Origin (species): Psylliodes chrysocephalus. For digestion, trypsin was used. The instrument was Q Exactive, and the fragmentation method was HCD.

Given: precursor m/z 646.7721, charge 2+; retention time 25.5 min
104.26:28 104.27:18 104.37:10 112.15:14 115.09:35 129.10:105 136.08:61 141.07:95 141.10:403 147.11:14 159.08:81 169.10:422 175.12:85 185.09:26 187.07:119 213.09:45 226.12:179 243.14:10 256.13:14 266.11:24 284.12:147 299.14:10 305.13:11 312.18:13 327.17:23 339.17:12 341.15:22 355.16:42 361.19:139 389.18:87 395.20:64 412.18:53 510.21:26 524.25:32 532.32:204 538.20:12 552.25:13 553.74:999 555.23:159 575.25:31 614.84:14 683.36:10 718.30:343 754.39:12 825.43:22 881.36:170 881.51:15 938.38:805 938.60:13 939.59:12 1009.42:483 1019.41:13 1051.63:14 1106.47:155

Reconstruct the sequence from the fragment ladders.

The 2+ precursor ion, m/z 646.7721, has neutral mass 1291.530 Da.

y ladder, read from the C-terminal end, beginning with water plus a proton (19.018):
y1 175.12: +156.10 = R
y3 395.20: +220.08 = a gap (could be G + Y, in either order)
y4 555.23: +160.03 = C(+57.02)
y5 718.30: +163.07 = Y
y6 881.36: +163.06 = Y
y7 938.38: +57.02 = G
y8 1009.42: +71.04 = A
y9 1106.47: +97.05 = P
The last y ion falls 186.07 short of MH+, which corresponds to a gap (could be W, or A + D, or E + G, in either order)

The b ions, taken from the N-terminus, build up from a proton (1.007):
b? 187.07: +186.06 = a gap (could be W, or A + D, or E + G, in either order)
b? 284.12: +97.05 = P
b? 355.16: +71.04 = A
b? 412.18: +57.02 = G
b? 575.25: +163.07 = Y

From these steps alone: [186.06]PAGYYC(cam)[220.08]R.

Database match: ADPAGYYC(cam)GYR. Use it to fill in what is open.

186.06 Da is AD, whose residues add up to 186.064.
220.08 Da is GY, whose residues add up to 220.085.
Whole peptide: calculated 1291.529 Da, measured 1291.530.

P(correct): 99%
Fragment annotation:
* 136.08 = immonium Y
* 141.10 = internal-PA-CO
* 159.08 = a2
* 169.10 = internal-PA
* 175.12 = y1
* 185.09 = internal-DP-CO
* 187.07 = b2
* 213.09 = internal-DP
* 226.12 = internal-PAG
* 256.13 = a3
* 266.11 = b3-H2O
* 284.12 = b3
* 327.17 = a4
* 341.15 = internal-DPAG
* 355.16 = b4
* 389.18 = internal-PAGY
* 395.20 = y3
* 412.18 = b5
* 538.20 = y4-NH3
* 552.25 = internal-PAGYY
* 553.74 = y9 2+
* 555.23 = y4
* 575.25 = b6
* 718.30 = y5
* 881.36 = y6
* 938.38 = y7
* 1009.42 = y8
* 1106.47 = y9